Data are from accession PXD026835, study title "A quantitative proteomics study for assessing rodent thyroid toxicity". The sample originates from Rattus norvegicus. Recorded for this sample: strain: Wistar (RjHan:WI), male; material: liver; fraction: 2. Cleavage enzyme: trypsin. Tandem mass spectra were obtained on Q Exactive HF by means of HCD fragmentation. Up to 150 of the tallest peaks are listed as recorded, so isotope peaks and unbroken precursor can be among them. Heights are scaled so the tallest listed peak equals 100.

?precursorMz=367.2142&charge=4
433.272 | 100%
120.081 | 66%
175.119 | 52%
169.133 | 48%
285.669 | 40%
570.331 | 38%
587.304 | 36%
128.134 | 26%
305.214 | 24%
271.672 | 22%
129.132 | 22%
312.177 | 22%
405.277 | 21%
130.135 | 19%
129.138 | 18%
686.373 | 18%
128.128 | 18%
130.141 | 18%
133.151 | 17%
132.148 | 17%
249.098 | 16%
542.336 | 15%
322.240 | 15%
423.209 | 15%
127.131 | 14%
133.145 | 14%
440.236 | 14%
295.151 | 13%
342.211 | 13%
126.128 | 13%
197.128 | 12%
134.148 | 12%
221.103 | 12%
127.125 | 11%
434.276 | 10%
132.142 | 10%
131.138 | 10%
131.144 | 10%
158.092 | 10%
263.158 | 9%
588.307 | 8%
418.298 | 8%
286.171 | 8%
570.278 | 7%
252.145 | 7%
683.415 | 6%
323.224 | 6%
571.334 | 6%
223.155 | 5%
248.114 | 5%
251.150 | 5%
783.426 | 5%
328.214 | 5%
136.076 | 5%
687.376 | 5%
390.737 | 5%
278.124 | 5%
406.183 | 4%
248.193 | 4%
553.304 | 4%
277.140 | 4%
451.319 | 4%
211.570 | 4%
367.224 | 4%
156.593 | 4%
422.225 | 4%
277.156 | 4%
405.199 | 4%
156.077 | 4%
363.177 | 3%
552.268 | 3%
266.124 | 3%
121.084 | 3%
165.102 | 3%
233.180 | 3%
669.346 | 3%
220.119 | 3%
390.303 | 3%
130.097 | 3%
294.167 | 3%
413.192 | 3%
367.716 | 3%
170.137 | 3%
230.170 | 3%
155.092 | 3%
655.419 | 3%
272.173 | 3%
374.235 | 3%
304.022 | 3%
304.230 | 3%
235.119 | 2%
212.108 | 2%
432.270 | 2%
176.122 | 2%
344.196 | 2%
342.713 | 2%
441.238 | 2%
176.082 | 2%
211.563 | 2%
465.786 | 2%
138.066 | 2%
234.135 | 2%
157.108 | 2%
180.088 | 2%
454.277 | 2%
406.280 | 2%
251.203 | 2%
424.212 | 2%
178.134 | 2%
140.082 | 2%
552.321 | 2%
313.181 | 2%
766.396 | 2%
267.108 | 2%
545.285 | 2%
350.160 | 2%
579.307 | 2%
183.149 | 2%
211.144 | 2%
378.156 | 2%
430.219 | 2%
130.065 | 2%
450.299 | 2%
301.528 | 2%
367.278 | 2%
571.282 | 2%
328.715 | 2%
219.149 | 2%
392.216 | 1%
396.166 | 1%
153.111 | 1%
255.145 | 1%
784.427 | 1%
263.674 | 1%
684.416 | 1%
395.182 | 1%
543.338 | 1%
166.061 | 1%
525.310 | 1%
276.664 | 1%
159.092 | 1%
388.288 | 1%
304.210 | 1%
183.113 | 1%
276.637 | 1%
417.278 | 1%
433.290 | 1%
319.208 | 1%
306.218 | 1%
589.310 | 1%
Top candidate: (tmtpro)-QHLPVFQHR
Conf.: 99%
Calculated mass: 1464.8275 Da
Share of listed intensity explained: 79%
Bonds covered: 8 of 8
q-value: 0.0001
Source protein: Deaminated glutathione amidase (Nit1, Q7TQ94)
Annotated peaks: 433.27 -> b1; 120.08 -> immonium F; 175.12 -> y1; 169.13 -> int PV-CO; 285.67 -> b2²⁺; 570.33 -> b2; 587.30 -> y4; 128.13 -> tag reporter; 305.21 -> cleaved tag; 129.13 -> tag reporter; 312.18 -> y2; 405.28 -> a1; 130.14 -> tag reporter; 129.14 -> tag reporter; 686.37 -> y5; 128.13 -> tag reporter; 130.14 -> tag reporter; 133.15 -> tag reporter; 132.15 -> tag reporter; 542.34 -> a2; 423.21 -> y3-NH3; 127.13 -> tag reporter; 133.15 -> tag reporter; 440.24 -> y3; 295.15 -> y2-NH3; 342.21 -> b3²⁺; 126.13 -> tag reporter; 197.13 -> int PV; 134.15 -> tag reporter; 127.13 -> tag reporter; 434.28 -> b1 isotope; 132.14 -> tag reporter; 131.14 -> tag reporter; 131.14 -> tag reporter; 158.09 -> y1-NH3; 588.31 -> y4 isotope; 286.17 -> b2²⁺ isotope; 570.28 -> y4-NH3; 683.42 -> b3; 571.33 -> b2 isotope; 223.16 -> int HL-CO; 251.15 -> int HL; 783.43 -> y6; 687.38 -> y5 isotope; 390.74 -> b4²⁺; 553.30 -> b2-NH3; 156.59 -> y2²⁺; 422.23 -> y3-H2O; 277.16 -> b2-NH3²⁺; 266.12 -> int QH; 121.08 -> immonium F isotope; 669.35 -> y5-NH3; 294.17 -> y2-H2O; 413.19 -> int FQH; 170.14 -> int PV-CO isotope; 655.42 -> a3; 212.11 -> y3-NH3²⁺; 176.12 -> y1 isotope; 344.20 -> int PVF; 342.71 -> b3²⁺ isotope; 441.24 -> y3 isotope; 157.11 -> y1-H2O; 406.28 -> a1 isotope; 424.21 -> y3-NH3 isotope; 552.32 -> b2-H2O; 313.18 -> y2 isotope; 766.40 -> y6-NH3; 183.15 -> int LP-CO; 211.14 -> int LP; 571.28 -> y4-NH3 isotope; 392.22 -> y6²⁺; 784.43 -> y6 isotope; 684.42 -> b3 isotope; 543.34 -> a2 isotope; 276.66 -> b2-H2O²⁺; 306.22 -> cleaved tag isotope; 589.31 -> y4 2nd isotope